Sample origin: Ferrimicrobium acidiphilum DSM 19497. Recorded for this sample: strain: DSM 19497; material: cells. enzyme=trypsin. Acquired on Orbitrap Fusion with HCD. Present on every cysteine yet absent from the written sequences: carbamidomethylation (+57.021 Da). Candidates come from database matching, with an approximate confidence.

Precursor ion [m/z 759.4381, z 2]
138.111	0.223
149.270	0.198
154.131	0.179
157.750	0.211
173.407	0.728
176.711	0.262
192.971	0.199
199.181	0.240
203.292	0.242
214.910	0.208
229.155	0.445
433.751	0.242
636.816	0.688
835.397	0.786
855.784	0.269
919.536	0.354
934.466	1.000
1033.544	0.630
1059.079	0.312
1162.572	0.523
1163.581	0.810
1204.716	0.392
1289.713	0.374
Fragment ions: 229.155 y2, 1204.716 y12, 1289.713 b13, 919.536 y9-H2O
First choice: VVDPLGRPIDGLGPI
Confidence in the match: 55%